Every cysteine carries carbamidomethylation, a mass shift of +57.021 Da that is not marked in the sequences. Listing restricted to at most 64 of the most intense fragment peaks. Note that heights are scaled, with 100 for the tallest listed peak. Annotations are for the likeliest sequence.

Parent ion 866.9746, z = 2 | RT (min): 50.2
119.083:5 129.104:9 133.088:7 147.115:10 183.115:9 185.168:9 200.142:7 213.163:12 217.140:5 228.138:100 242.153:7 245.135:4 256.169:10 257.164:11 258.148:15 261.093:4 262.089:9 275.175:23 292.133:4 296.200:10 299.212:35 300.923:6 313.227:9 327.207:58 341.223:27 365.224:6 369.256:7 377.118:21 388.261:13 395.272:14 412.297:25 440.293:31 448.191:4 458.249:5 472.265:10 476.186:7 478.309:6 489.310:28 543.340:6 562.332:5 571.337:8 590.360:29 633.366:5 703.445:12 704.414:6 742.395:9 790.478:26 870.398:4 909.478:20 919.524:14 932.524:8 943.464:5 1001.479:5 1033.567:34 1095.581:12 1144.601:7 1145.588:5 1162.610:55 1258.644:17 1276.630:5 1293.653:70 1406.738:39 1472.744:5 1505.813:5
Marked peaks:
129.104,y1-H2O
147.115,y1
185.168,internal-VL-CO
200.142,a3
213.163,internal-VL
217.140,internal-LM-CO
228.138,b3
242.153,internal-IQ
245.135,internal-LM
256.169,internal-GVV
257.164,y2-H2O
258.148,y2-NH3
261.093,internal-ME
275.175,y2
299.212,a4
327.207,b4
369.256,internal-GVVL
388.261,y3
412.297,a5
440.293,b5
489.310,y4
543.340,a6
571.337,b6
590.360,y5
703.445,y6
790.478,y7
919.524,y8
943.464,b9
1033.567,y9
1144.601,y10-H2O
1145.588,y10-NH3
1162.610,y10
1276.630,y11-NH3
1293.653,y11
1406.738,y12
1505.813,y13
Best candidate: AGVVLMENESLTTIQK
Assignment confidence: confident, 99%
Mods: none | Theoretical neutral mass: 1731.9077 Da | Error: +15.5 ppm | Matched intensity: 74% | Backbone bonds with an ion: 13 of 15 | Precursor neutral mass: 1731.935 Da | Order not shown by the fragments: A1-V3

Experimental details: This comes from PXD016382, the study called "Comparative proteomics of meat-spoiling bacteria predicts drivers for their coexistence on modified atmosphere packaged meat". Conditions of this sample: material: bacterial cells; medium: meat simulation medium; time: exponential growth phase. Proteolysis: trypsin. The spectra come from Q Exactive HF-X, and fragmentation was by HCD.